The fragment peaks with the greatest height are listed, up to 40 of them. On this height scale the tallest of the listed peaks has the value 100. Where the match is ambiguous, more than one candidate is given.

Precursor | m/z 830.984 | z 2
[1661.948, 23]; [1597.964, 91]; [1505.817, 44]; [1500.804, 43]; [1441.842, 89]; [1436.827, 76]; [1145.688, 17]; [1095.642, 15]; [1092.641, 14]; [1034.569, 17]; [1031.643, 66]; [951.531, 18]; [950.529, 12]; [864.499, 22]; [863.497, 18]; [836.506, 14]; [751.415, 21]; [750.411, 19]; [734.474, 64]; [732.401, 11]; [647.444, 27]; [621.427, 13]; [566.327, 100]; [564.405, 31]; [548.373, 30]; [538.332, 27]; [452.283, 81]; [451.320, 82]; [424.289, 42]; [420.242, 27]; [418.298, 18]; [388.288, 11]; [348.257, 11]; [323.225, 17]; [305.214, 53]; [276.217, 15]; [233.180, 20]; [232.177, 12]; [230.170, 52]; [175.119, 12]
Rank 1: [TMTpro]-FNPSISM[Oxidation]IK[TMTpro]
Confidence in the match: 99%
Molecular formula: C63[13C]14H127N13[15N]4O20S
Backbone bonds with an ion: 7 of 8
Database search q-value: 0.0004
Protein: Cullin-2 (CUL2, Q13617)
Residues: 711-719
Taxon: Homo sapiens
Measured neutral mass: 1659.953 Da
Stretches of unproven order: P3-S4
Annotation:
[1661.948, 23] [n/a]; [1597.964, 91] [n/a]; [1505.817, 44] [n/a]; [1500.804, 43] [n/a]; [1441.842, 89] [n/a]; [1436.827, 76] [n/a]; [1145.688, 17] [y8-CH4SO]; [1095.642, 15] [y7]; [1092.641, 14] [n/a]; [1034.569, 17] [n/a]; [1031.643, 66] [y7-CH4SO]; [951.531, 18] [n/a]; [950.529, 12] [b6]; [864.499, 22] [n/a]; [863.497, 18] [b5]; [836.506, 14] [n/a]; [751.415, 21] [n/a]; [750.411, 19] [b4]; [734.474, 64] [y4-CH4SO]; [732.401, 11] [b4-H2O]; [647.444, 27] [y3-CH4SO]; [621.427, 13] [n/a]; [566.327, 100] [b2]; [564.405, 31] [y2]; [548.373, 30] [n/a]; [538.332, 27] [a2]; [452.283, 81] [b1]; [451.320, 82] [y1]; [424.289, 42] [a1]; [420.242, 27] [n/a]; [418.298, 18] [n/a]; [388.288, 11] [n/a]; [348.257, 11] [n/a]; [323.225, 17] [n/a]; [305.214, 53] [whole tag]; [276.217, 15] [n/a]; [233.180, 20] [n/a]; [232.177, 12] [n/a]; [230.170, 52] [n/a]; [175.119, 12] [n/a]

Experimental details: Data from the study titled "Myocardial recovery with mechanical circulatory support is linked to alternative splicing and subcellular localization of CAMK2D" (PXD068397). The sample was obtained from Homo sapiens. Digestion was done with trypsin. Spectra were acquired on Q Exactive HF-X. Multiply charged fragments may be listed at their singly charged m/z, since the data were charge-deconvoluted.